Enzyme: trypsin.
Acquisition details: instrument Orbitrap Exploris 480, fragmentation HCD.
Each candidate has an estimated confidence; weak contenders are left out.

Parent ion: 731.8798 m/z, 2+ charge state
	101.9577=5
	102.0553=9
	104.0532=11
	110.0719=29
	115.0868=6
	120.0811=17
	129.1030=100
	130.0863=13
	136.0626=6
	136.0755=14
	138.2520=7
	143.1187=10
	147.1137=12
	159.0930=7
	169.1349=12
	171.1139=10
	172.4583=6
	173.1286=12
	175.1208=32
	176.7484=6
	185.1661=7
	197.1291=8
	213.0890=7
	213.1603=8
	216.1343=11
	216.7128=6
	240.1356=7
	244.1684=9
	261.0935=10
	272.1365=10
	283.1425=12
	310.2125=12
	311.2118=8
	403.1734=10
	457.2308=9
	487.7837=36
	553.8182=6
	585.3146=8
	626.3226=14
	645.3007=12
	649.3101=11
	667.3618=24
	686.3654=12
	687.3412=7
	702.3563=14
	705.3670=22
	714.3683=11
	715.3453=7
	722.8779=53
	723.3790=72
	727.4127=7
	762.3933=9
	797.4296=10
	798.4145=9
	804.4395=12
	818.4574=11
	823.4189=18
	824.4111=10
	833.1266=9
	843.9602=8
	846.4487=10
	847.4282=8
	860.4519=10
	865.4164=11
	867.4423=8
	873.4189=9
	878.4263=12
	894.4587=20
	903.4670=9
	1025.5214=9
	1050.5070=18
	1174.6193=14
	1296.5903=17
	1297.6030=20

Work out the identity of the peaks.
175.1208 is y1; 705.3670 is y6; 818.4574 is y7; 487.7837 is y8++; 667.3618 is y11++; 261.0935 is b2; 645.3007 is b5; 1174.6193 is b10; 272.1365 is y2-NH3; 403.1734 is y3-NH3; 102.0553 is a1; 722.8779 is precursor-H2O++; 723.3790 is precursor-NH3++; 104.0532 is M immonium

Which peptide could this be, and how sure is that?
1) EMIDRLTLAMNR, 0.99